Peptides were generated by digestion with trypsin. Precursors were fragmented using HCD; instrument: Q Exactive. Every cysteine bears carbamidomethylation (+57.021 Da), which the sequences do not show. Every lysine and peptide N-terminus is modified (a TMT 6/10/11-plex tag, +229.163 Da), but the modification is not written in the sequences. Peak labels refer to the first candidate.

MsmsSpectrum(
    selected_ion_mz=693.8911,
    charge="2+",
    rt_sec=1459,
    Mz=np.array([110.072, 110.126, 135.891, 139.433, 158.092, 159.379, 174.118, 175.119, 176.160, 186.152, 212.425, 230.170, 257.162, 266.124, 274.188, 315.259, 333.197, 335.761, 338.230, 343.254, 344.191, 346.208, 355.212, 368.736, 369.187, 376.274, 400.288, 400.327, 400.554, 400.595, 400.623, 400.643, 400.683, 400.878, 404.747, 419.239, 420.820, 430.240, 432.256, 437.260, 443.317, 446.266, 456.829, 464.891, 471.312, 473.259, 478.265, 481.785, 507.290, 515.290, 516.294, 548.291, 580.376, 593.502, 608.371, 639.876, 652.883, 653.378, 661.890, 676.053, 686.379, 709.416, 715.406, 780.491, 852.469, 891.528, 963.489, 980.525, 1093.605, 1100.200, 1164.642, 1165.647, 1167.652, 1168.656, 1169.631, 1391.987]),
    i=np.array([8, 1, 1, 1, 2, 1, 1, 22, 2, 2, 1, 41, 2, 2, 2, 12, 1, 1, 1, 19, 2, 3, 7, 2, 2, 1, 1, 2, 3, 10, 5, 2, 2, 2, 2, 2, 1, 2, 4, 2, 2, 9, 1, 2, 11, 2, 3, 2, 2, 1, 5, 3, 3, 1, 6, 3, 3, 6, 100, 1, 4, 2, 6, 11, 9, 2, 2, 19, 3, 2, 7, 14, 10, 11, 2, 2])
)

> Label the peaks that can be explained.
175.119 = y1 +R, 274.188 = y2 +V, 432.256 = y4 +AS, 343.254 = b1 +I, 471.312 = b2 +Q, 608.371 = b3 +H, 709.416 = b4 +T, 404.747 = b5^2 +V, 478.265 = b6^2 +M(ox), 158.092 = y1-NH3, 257.162 = y2-NH3, 344.191 = y3-NH3, 515.290 = y5-CH4SO, 715.406 = y7-CH4SO, 852.469 = y8-CH4SO, 980.525 = y9-CH4SO, 891.528 = b6-CH4SO, 548.291 = b8-H2O^2, 315.259 = a1, 443.317 = a2, 580.376 = a3, 661.890 = parent-CH4SO^2, 110.072 = immonium H, 230.170 = cleaved tag

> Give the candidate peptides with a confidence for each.
IQHTVM(ox)ASVR (0.99)

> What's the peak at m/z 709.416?
Assignment for m/z 709.416: b4, i.e. the first 4 residues (IQHT), charge 1+.

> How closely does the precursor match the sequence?
Using the theoretical m/z of 693.8899, one obtains an error of +1.8 ppm.

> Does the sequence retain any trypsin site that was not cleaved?
No missed sites.